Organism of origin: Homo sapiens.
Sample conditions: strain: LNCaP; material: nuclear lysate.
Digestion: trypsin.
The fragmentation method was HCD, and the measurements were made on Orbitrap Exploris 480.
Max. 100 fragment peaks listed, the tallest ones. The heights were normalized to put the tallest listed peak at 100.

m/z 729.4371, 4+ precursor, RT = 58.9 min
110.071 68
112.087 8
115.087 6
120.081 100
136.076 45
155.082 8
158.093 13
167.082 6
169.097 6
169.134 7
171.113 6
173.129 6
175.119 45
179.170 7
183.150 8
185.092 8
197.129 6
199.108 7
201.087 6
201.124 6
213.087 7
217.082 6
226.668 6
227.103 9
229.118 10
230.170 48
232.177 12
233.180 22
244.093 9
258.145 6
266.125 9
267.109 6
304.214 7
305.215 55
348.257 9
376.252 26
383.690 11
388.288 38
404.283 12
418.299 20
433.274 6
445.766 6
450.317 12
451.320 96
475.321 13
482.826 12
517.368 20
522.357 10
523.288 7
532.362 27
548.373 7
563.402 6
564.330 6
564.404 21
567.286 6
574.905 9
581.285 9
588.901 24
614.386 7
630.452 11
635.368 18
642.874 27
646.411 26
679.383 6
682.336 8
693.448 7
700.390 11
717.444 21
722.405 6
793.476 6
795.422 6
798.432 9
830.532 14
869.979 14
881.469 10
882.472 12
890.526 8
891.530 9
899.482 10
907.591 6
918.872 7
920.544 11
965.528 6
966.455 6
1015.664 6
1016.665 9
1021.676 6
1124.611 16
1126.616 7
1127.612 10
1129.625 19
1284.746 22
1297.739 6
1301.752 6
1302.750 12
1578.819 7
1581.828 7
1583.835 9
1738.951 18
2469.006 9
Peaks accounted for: 112.087 imm. R-NH3 | 120.081 imm. F | 158.093 y1-NH3 | 175.119 y1 | 305.215 tag ion | 348.257 a1 | 376.252 b1 | 475.321 b2 | 482.826 b4++ | 532.362 b5++ | 581.285 y5 | 588.901 b6++ | 642.874 y9++ | 682.336 y6 | 700.390 y10++ | 795.422 y7 | 869.979 y13++ | 1284.746 y9 | 1738.951 y13
ID: (+304.21)-AVGK(+304.21)VIPELN(+0.98)GK(+304.21)LTGMAFR
Estimated probability: 99%
Mods: a TMTpro tag on the N-terminus, a TMTpro tag on K4, deamidation on N10 and a TMTpro tag on K12
Molecular formula: C114[13C]21H227N27[15N]6O34S
Theoretical neutral mass: 2913.7296 Da
Error: -3.5 ppm
Intensity explained: 31%
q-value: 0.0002
Observed mass: 2913.719 Da